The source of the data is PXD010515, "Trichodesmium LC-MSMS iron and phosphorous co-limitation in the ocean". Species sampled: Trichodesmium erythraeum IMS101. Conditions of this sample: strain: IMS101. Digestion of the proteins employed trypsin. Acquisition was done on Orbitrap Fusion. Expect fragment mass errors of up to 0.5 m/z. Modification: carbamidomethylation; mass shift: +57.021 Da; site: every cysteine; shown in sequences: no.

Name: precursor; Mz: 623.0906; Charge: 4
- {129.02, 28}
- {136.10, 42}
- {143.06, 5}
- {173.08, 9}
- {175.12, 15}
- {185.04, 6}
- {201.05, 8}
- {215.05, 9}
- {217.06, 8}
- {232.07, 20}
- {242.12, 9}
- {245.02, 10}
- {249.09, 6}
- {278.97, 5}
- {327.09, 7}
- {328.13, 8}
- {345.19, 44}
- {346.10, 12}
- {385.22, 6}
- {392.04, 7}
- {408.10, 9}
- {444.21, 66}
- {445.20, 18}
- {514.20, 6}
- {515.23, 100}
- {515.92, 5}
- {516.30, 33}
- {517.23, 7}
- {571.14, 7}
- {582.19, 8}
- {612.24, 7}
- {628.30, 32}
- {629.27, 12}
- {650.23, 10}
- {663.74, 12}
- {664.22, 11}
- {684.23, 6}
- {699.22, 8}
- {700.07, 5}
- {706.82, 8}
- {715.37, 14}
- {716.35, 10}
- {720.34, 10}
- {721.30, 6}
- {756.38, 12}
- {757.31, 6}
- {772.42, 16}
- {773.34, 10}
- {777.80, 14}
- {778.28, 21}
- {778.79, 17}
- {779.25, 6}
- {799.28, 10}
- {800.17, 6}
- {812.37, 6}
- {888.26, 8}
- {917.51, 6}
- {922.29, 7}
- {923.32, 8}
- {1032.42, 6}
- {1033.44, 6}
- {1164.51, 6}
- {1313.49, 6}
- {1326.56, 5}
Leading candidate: LKGESLKPFYYIDYGSLAVIGR
Reliability: very high
Molecular formula: C118H181N27O32
Calculated monoisotopic mass: 2488.3366 Da
Share of listed intensity explained: 59%
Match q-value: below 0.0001
Observed mass: 2488.333 Da
Order not shown by the fragments: L1-K2, G3-K7, P8-I12, S16-A18
Fragment assignments:
immonium Y 136.10
y3++ 173.08
y1 175.12
y2-NH3 or b4++ 215.05
y2 232.07
b2 242.12
y3-H2O 327.09
y3-NH3 328.13
y3 345.19
y4 444.21
y4 isotope 445.20
y5 or b5 515.23
b6 or y6 628.30
y12++ or b11++ 663.74
y7 715.37
b12++ 720.34
b7 756.38
b7 isotope 757.31
y8 772.42
y8 isotope 773.34
b13++ 778.28
b15++ 888.26
y9-H2O 917.51
y10-H2O 1032.42
y10-NH3 1033.44